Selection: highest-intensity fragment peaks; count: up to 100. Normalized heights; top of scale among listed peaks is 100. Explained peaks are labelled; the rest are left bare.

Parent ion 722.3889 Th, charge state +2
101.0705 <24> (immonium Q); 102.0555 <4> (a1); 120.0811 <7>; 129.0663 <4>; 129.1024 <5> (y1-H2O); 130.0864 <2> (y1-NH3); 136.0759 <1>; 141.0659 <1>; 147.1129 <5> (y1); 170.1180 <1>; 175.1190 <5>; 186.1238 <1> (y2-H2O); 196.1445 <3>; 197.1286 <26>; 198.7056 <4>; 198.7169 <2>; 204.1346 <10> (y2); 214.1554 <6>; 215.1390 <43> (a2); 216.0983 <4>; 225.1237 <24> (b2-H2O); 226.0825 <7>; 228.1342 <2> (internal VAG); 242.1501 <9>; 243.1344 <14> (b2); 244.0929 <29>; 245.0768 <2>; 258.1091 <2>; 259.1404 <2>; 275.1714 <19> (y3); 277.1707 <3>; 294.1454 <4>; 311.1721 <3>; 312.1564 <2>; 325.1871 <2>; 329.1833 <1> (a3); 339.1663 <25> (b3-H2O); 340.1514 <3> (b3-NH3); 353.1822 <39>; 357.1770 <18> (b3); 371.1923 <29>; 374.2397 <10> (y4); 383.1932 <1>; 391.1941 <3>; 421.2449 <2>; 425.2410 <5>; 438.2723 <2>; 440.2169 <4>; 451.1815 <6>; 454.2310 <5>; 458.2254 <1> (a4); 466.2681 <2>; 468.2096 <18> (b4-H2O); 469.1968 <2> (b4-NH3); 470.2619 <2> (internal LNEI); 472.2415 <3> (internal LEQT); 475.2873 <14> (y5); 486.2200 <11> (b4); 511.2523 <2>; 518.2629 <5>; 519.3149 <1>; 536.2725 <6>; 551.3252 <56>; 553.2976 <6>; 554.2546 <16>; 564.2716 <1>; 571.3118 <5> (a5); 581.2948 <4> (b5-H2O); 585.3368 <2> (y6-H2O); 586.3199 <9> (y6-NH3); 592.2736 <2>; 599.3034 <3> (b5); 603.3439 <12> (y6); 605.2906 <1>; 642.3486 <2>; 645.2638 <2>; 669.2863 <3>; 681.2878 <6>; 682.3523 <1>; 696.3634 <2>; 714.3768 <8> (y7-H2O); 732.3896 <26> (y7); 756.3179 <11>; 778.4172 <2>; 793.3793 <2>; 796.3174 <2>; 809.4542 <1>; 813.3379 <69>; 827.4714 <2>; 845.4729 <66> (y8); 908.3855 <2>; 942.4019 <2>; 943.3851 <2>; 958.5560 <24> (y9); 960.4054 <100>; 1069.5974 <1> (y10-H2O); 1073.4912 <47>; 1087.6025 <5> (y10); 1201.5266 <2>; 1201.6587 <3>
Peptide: ELNEILEQTVAGK
Estimated probability: 0.99
Mods: none; Elemental formula: C62H106N16O23; Precursor mass error: +1.1 ppm; Matched intensity: 42%; Bonds covered: 11 of 12; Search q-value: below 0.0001; Stretches of unproven order: E1-L2
Probable co-eluting peptide: ELQIFGSDYDTR/2 at m/z 722.34, with 175.1190 (y1); 371.1923 (b3); 391.1941 (y3); 554.2546 (y4); 669.2863 (y5); 756.3179 (y6); 813.3379 (y7); 960.4054 (y8); 1073.4912 (y9)

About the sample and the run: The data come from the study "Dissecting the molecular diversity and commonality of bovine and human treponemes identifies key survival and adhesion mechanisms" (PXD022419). Experimental condition: organism: Treponema phagedenis; material: cell pellet. The sample was digested using trypsin. The instrument in this experiment was Q Exactive.